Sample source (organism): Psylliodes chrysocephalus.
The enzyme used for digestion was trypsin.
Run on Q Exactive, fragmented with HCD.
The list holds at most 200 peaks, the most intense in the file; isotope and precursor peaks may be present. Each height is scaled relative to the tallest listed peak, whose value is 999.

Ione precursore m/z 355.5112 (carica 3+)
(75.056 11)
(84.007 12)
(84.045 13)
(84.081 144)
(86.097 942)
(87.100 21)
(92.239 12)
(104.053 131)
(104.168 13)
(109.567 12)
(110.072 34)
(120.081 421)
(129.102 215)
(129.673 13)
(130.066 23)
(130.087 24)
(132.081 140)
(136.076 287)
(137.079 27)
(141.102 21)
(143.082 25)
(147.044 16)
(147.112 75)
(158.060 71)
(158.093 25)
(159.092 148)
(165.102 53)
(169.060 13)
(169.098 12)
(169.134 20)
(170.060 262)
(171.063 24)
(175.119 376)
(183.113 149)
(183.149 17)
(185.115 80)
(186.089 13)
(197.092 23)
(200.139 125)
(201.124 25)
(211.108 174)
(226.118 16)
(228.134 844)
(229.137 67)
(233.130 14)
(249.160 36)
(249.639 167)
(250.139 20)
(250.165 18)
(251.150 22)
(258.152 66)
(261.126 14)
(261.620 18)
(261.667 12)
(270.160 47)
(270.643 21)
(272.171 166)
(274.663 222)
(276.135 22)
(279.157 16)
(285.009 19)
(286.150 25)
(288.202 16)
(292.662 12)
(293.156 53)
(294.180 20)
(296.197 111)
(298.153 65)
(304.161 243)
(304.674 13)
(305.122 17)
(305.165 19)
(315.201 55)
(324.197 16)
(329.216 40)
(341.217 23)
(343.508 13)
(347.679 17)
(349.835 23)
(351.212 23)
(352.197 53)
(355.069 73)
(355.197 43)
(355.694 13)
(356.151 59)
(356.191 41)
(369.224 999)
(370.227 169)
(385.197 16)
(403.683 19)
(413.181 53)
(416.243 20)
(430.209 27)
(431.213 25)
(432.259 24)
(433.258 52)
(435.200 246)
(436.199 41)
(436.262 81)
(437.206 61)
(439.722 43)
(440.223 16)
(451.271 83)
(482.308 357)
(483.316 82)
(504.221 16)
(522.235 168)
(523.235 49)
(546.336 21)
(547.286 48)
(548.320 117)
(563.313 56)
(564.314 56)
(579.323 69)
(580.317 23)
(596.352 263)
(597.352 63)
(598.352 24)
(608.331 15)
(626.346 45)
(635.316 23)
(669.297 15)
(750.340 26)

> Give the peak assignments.
- 84.05: Imm-E-18
- 84.08: Imm-K-17
- 86.10: Imm-L/I
- 87.10: Imm-L/I iso1
- 104.05: Imm-M
- 158.09: b2^2
- 159.09: Imm-W
- 175.12: y1
- 261.62: y4^2
- 286.15: y2-18
- 298.15: b2-17
- 304.16: y2
- 305.17: y2 iso1
- 349.84: parent-17^3
- 413.18: b3-17
- 430.21: b3
- 435.20: y3
- 439.72: y7^2
- 440.22: y7^2 iso1
- 504.22: y4-18
- 522.24: y4
- 523.24: y4 iso1
- 635.32: y5
- 750.34: y6

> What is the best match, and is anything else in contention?
* WKDISMER - 0.99

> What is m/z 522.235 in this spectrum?
The peak at m/z 522.235 is assigned to y4, which represents the last 4 residues (SMER), charge 1+.

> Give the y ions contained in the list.
y1, y2, y3, y4, y5, y6 and y7.

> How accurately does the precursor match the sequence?
m/z (calc) = 355.5113; error = -0.3 ppm.